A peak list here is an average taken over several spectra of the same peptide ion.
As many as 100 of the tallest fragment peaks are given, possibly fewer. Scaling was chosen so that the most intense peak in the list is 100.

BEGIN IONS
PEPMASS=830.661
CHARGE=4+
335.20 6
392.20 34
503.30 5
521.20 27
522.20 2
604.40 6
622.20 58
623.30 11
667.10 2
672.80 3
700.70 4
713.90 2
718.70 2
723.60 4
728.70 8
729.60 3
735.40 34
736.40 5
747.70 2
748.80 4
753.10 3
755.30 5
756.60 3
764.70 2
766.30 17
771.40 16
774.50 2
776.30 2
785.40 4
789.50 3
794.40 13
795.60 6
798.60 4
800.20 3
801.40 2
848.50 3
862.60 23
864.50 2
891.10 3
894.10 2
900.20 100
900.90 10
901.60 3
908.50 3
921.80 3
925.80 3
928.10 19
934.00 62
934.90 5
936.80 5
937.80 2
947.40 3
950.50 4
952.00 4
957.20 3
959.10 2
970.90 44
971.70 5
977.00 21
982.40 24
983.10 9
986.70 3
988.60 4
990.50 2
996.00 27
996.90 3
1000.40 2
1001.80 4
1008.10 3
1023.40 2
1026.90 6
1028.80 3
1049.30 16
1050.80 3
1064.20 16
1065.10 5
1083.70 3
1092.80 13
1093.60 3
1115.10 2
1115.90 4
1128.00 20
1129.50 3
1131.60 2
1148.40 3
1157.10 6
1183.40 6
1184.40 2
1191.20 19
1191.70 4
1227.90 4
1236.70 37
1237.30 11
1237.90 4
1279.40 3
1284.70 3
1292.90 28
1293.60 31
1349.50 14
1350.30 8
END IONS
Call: AGLPLQDLEFVQFHPTGIYGAGC(cam)LITEGC(cam)R (firm)
Modified residues: carbamidomethylation on C23 and carbamidomethylation on C29; Molecular formula: C148H227N39O44S2; Explained intensity: 36%; Bonds covered: 10 of 29; Species: Schizosaccharomyces pombe; Residues whose order the peaks leave open: A1-I18, G22-C23, C29-R30
Peak assignments: 335.20 [y2]; 392.20 [y3]; 521.20 [y4]; 522.20 [y4 13C]; 622.20 [y5]; 623.30 [y5 13C]; 735.40 [y6]; 736.40 [y6 13C]; 848.50 [y7]; 982.40 [b18(2+)]; 990.50 [y8-18]; 996.00 [y18-18(2+)]; 1064.20 [b19(2+)]; 1092.80 [b20(2+)]; 1128.00 [b21(2+)]; 1236.70 [b23(2+)]; 1293.60 [b24(2+) or b12-18]; 1349.50 [b25(2+)]

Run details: Source organism: Schizosaccharomyces pombe. The method of fragmentation was CID. Low-resolution MS/MS; allow 0.5 m/z on fragment masses.